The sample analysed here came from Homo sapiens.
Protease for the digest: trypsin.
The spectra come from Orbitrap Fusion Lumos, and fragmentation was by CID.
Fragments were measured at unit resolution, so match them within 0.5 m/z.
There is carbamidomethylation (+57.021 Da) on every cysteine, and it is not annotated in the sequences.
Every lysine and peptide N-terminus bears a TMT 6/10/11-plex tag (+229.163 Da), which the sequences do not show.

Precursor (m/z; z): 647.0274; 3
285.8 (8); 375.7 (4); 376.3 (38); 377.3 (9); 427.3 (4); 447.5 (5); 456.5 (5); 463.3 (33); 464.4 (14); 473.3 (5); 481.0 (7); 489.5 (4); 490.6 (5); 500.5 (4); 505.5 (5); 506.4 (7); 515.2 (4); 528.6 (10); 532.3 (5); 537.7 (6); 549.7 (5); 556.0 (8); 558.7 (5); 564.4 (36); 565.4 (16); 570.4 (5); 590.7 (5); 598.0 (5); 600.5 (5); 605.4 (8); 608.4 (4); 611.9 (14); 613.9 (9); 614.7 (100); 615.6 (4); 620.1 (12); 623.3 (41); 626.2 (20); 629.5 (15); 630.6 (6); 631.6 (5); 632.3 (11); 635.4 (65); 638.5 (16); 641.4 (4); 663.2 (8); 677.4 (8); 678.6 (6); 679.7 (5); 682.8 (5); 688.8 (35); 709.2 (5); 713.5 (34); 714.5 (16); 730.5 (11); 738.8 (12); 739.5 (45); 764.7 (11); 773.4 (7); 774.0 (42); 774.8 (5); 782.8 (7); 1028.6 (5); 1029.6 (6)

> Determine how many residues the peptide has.
13 amino acid residues.

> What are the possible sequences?
ELQLPSMSM(+15.99)LTSK (prob. 0.90); ELQLPSM(+15.99)SMLTSK (prob. 0.05)
Too few site-determining ions to place the modification firmly.

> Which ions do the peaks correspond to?
y1 at 376.3, y3 at 564.4, b10++ at 688.8, b4 at 713.5, y2 at 463.3, b4 isotope at 714.5, y2 isotope at 464.4, b11++ at 738.8, b9++ at 632.3, y9++ at 613.9, y1 isotope at 377.3, y4 at 677.4, y6++ at 456.5, b7 at 1028.6, b3 at 600.5

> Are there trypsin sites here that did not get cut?
No.

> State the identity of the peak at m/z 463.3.
The peak at m/z 463.3 belongs to y2, i.e. the last 2 residues (SK), charge 1+.

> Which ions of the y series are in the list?
y1, y2, y3, y4, y6 and y9.

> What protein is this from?
E3 ubiquitin-protein ligase HUWE1 (HUWE1, Q7Z6Z7), residues 3704 to 3716.